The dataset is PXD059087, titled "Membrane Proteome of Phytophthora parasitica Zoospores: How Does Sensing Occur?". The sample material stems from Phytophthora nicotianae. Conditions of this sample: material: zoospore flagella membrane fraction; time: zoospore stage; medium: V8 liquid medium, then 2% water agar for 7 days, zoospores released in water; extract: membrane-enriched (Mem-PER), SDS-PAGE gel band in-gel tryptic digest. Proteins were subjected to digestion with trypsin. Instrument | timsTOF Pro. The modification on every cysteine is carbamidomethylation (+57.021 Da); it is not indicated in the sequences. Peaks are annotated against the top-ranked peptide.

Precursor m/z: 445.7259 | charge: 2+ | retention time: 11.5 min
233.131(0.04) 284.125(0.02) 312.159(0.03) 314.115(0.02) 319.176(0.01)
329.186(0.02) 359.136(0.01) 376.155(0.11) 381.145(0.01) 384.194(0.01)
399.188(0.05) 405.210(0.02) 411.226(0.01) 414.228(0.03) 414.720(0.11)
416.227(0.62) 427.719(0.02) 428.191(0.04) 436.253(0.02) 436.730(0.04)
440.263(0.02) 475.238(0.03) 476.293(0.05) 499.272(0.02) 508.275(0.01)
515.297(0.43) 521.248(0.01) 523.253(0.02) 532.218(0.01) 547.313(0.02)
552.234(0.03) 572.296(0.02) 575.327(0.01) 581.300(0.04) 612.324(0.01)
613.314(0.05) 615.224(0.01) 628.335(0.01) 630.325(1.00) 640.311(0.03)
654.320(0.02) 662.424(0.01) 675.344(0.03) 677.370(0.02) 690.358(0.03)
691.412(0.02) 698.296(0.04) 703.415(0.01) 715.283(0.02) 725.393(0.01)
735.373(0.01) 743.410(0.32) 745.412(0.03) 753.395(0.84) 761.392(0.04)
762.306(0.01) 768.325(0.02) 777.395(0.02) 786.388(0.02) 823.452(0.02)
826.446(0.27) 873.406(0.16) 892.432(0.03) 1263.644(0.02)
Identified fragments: 319.176 y3 +SGR | 416.227 y4 +P | 515.297 y5 +V | 630.325 y6 +D | 743.410 y7 +L | 376.155 b3 +M[Oxidation]LD | 725.393 y7-H2O | 312.159 b3-CH4SO | 411.226 b4-CH4SO | 233.131 a2 | 399.188 internal-DVPS
Sequences that fit:
1) M[Oxidation]LDVPSGR	99%
PTMs: oxidation on M1
Molecular formula: C36H63N11O13S
Calculated mass: 889.4328 Da
Precursor error: +5.0 ppm
Intensity explained: 52%
Bond coverage: 5 of 7
Observed mass: 889.437 Da
Stretches of unproven order: S6-R8